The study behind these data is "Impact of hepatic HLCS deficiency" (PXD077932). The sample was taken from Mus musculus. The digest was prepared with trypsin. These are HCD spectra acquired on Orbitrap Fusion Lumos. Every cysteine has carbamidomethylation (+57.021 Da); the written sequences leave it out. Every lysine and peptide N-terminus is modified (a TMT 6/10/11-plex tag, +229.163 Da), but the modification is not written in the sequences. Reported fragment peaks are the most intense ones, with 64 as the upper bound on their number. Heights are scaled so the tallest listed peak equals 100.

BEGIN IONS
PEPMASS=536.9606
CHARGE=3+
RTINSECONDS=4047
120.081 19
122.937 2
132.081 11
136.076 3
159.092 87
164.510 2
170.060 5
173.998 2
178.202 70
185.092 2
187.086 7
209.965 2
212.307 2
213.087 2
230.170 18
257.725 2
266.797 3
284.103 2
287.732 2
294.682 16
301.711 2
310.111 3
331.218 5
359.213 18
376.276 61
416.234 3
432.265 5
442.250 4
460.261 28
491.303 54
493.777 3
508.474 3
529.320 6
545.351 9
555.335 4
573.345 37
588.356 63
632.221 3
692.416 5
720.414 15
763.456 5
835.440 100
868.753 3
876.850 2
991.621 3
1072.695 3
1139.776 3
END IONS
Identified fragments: 376.28 (y1 +K) | 491.30 (y2 +D) | 588.36 (y3 +P) | 294.68 (y3++) | 359.21 (b1 +E) | 460.26 (b2 +T) | 573.35 (b3 +L) | 720.41 (b4 +F) | 835.44 (b5 +D) | 442.25 (b2-H2O) | 555.34 (b3-H2O) | 331.22 (a1) | 432.27 (a2) | 545.35 (a3) | 692.42 (a4) | 185.09 (internal PD-CO) | 213.09 (internal PD) | 120.08 (F immonium) | 159.09 (W immonium) | 230.17 (tag ion)
Rank 1: ETLFDWPDK, 0.99
Chemical formula: C70[13C]8H115N13[15N]2O21
Mass error: -0.1 ppm
Cleavages seen: 8 of 8
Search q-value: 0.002
Source protein: Cysteine dioxygenase type 1 (Cdo1, P60334)
Precursor neutral mass: 1607.860 Da
Order not shown by the fragments: none